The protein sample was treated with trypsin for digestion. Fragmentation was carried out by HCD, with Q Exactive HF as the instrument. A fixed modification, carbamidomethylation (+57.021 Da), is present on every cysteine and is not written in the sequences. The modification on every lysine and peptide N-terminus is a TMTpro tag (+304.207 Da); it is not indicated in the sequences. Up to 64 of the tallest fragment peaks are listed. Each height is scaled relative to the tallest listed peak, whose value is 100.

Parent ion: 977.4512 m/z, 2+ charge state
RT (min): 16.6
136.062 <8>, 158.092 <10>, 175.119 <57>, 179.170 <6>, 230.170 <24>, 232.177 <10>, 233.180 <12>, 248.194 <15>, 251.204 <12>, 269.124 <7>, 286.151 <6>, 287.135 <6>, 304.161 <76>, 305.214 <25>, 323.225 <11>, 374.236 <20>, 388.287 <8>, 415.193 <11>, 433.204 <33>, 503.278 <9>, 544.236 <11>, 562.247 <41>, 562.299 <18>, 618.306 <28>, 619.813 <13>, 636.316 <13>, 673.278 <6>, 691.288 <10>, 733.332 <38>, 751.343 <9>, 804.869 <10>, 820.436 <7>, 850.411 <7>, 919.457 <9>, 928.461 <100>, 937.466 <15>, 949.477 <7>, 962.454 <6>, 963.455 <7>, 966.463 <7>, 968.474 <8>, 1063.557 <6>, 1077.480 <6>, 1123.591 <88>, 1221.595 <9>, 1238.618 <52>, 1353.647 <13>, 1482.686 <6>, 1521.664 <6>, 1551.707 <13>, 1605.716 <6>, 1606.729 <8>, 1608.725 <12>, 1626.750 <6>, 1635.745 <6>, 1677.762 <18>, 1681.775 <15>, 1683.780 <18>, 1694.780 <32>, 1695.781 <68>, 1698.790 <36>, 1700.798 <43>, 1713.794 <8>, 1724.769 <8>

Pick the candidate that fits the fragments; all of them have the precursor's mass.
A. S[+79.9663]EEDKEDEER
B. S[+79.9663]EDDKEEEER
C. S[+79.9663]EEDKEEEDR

B; S[+79.9663]EDDKEEEER. b and y ions matched: 5 for A, 11 for B and 3 for C.

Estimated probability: 0.99
Matched peaks:
- y1-NH3+, 158.092
- y1+, 175.119
- y2-H2O+, 286.151
- y2-NH3+, 287.135
- y2+, 304.161
- cleaved tag, 305.214
- y3-H2O+, 415.193
- y3+, 433.204
- b2-H3PO4+, 503.278
- y4-H2O+, 544.236
- y4+, 562.247
- y6++, 562.299
- b3-H3PO4+, 618.306
- y7++, 619.813
- y5-H2O+, 673.278
- y5+, 691.288
- b4-H3PO4+, 733.332
- internal KEEE, 820.436
- precursor-H3PO4++, 928.461
- y6+, 1123.591
- y7-NH3+, 1221.595
- y7+, 1238.618
- y8+, 1353.647
- y9+, 1482.686